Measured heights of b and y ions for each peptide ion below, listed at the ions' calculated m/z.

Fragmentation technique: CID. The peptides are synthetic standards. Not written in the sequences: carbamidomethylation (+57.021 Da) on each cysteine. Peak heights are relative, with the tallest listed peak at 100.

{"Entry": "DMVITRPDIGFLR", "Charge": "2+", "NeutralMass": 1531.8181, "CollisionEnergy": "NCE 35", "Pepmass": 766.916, "peakList": [[247.07,2.78,"b2"],[288.20,0.57,"y2"],[346.14,3.36,"b3"],[358.69,0.12,"b6++"],[360.71,0.22,"y6++"],[409.23,0.41,"y7++"],[435.27,0.77,"y3"],[459.23,1.07,"b4"],[487.28,0.65,"y8++"],[492.29,1.64,"y4"],[521.27,0.24,"b9++"],[537.81,2.11,"y9++"],[549.78,0.61,"b10++"],[560.27,0.63,"b5"],[594.35,2.45,"y10++"],[605.38,85.40,"y5"],[623.32,0.69,"b11++"],[643.88,1.20,"y11++"],[679.86,0.72,"b12++"],[709.40,100.00,"y12++"],[716.38,7.19,"b6"],[720.40,0.88,"y6"],[813.43,8.93,"b7"],[817.46,14.99,"y7"],[928.46,78.61,"b8"],[973.56,1.16,"y8"],[1041.54,3.10,"b9"],[1074.61,0.74,"y9"],[1098.56,2.06,"b10"],[1187.69,0.60,"y10"],[1245.63,2.94,"b11"],[1286.76,0.13,"y11"],[1358.71,6.73,"b12"]]}

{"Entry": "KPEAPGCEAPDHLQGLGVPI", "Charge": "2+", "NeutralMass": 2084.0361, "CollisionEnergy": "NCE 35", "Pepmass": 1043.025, "peakList": [[328.22,0.06,"y3"],[355.20,0.27,"b3"],[385.24,0.02,"y4"],[426.23,0.94,"b4"],[498.33,0.07,"y5"],[519.24,0.02,"b10++"],[523.29,0.09,"b5"],[555.35,0.25,"y6"],[573.32,0.04,"y11++"],[580.31,0.16,"b6"],[608.84,0.06,"y12++"],[645.28,0.16,"b12++"],[673.36,0.08,"y13++"],[683.41,0.39,"y7"],[701.82,0.49,"b13++"],[740.34,0.46,"b7"],[753.37,0.02,"y14++"],[765.85,2.01,"b14++"],[781.89,0.08,"y15++"],[794.36,1.41,"b15++"],[796.49,0.14,"y8"],[830.41,0.46,"y16++"],[850.91,8.65,"b16++"],[865.93,0.59,"y17++"],[869.38,1.62,"b8"],[879.42,11.76,"b17++"],[928.95,100.00,"b18++"],[930.45,2.64,"y18++"],[933.55,1.14,"y9"],[940.42,2.62,"b9"],[977.48,2.36,"b19++"],[978.98,1.34,"y19++"],[1037.47,0.02,"b10"],[1048.58,0.11,"y10"],[1145.63,1.23,"y11"],[1152.50,1.76,"b11"],[1216.67,0.82,"y12"],[1289.56,1.04,"b12"],[1345.71,0.16,"y13"],[1402.64,1.99,"b13"],[1505.74,0.11,"y14"],[1530.70,1.97,"b14"],[1562.76,0.23,"y15"],[1587.72,0.27,"b15"],[1659.82,1.42,"y16"],[1700.81,0.14,"b16"],[1730.85,0.80,"y17"],[1757.83,0.16,"b17"],[1856.90,0.74,"b18"],[1859.90,0.47,"y18"],[1956.95,0.02,"y19"]]}

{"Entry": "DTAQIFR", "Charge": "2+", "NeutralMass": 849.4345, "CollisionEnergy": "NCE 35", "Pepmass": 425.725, "peakList": [[175.12,12.47,"y1"],[217.08,34.28,"b2"],[282.17,5.35,"y4++"],[288.12,9.84,"b3"],[317.69,17.70,"y5++"],[322.19,50.20,"y2"],[368.21,6.96,"y6++"],[435.27,53.91,"y3"],[529.26,27.03,"b5"],[563.33,55.81,"y4"],[634.37,100.00,"y5"],[676.33,12.50,"b6"],[735.41,0.17,"y6"]]}

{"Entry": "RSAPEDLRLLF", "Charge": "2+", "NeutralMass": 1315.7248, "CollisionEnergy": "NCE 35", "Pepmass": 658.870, "peakList": [[244.14,9.50,"b2"],[271.14,4.97,"b5++"],[279.17,9.11,"y2"],[315.18,17.74,"b3"],[328.65,1.19,"b6++"],[331.22,0.41,"y5++"],[385.20,5.20,"b7++"],[392.25,3.81,"y3"],[412.23,8.96,"b4"],[453.26,2.59,"y7++"],[463.25,77.64,"b8++"],[501.78,13.48,"y8++"],[519.79,27.32,"b9++"],[537.30,1.39,"y9++"],[541.27,100.00,"b5"],[548.36,13.45,"y4"],[576.33,81.10,"b10++"],[661.44,70.65,"y5"],[769.38,13.84,"b7"],[776.47,34.81,"y6"],[905.51,4.52,"y7"],[1002.56,19.96,"y8"],[1038.57,0.52,"b9"],[1073.60,11.04,"y9"],[1151.65,0.85,"b10"],[1160.63,23.78,"y10"]]}

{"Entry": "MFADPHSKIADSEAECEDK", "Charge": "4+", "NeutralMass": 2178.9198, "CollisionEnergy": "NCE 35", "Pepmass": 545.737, "peakList": [[196.09,0.06,"y3++"],[262.14,3.45,"y2"],[276.11,0.33,"y4++"],[279.12,17.21,"b2"],[340.63,0.75,"y5++"],[343.17,0.60,"b9+++"],[350.15,4.82,"b6++"],[350.15,4.82,"b3"],[366.85,0.62,"b10+++"],[376.15,4.93,"y6++"],[391.18,1.07,"y3"],[405.19,1.28,"b11+++"],[434.20,0.94,"b12+++"],[440.67,0.42,"y7++"],[465.18,100.00,"b4"],[465.54,100.00,"y12+++"],[477.22,4.89,"b13+++"],[484.19,5.10,"y8++"],[494.55,1.60,"y13+++"],[500.90,6.20,"b14+++"],[514.26,3.99,"b9++"],[540.24,2.02,"y14+++"],[541.70,0.14,"y9++"],[551.21,2.71,"y4"],[562.23,0.71,"b5"],[577.22,0.91,"y10++"],[597.26,1.31,"b16+++"],[607.29,0.99,"b11++"],[610.93,1.62,"y16+++"],[633.76,1.23,"y11++"],[634.61,32.62,"y17+++"],[640.27,2.77,"b17+++"],[650.80,0.22,"b12++"],[678.61,3.56,"b18+++"],[680.26,7.21,"y5"],[683.63,39.28,"y18+++"],[697.81,1.59,"y12++"],[699.29,0.79,"b6"],[715.32,3.86,"b13++"],[741.32,7.07,"y13++"],[751.29,11.65,"y6"],[786.32,0.33,"b7"],[809.85,1.00,"y14++"],[815.36,1.70,"b15++"],[858.38,1.57,"y15++"],[880.34,1.26,"y7"],[895.38,0.53,"b16++"],[914.42,0.35,"b8"],[915.89,0.23,"y16++"],[951.41,0.19,"y17++"],[959.90,0.39,"b17++"],[967.37,1.71,"y8"],[1017.41,0.03,"b18++"],[1027.50,0.07,"b9"],[1082.39,0.58,"y9"],[1098.54,0.10,"b10"],[1153.43,0.10,"y10"],[1213.57,0.05,"b11"],[1266.52,0.09,"y11"]]}

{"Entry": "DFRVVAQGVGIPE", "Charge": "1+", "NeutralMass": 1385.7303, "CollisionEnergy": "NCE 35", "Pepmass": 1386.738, "peakList": [[415.22,0.04,"y4"],[419.20,0.38,"b3"],[514.29,0.12,"y5"],[518.27,0.28,"b4"],[571.31,0.09,"y6"],[617.34,0.59,"b5"],[688.38,0.77,"b6"],[699.37,0.16,"y7"],[770.40,0.18,"y8"],[816.44,1.58,"b7"],[869.47,0.15,"y9"],[873.46,0.87,"b8"],[968.54,0.19,"y10"],[972.53,1.17,"b9"],[1029.55,4.14,"b10"],[1124.64,3.22,"y11"],[1142.63,9.51,"b11"],[1239.68,2.04,"b12"],[1271.71,100.00,"y12"]]}

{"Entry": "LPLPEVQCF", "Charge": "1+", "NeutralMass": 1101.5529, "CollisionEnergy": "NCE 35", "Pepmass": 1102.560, "peakList": [[324.23,0.54,"b3"],[326.12,6.10,"y2"],[421.28,1.05,"b4"],[454.18,15.36,"y3"],[550.32,7.71,"b5"],[553.24,3.53,"y4"],[649.39,13.16,"b6"],[682.29,0.38,"y5"],[777.45,20.10,"b7"],[779.34,100.00,"y6"],[892.42,16.00,"y7"],[937.48,16.60,"b8"],[989.48,10.34,"y8"]]}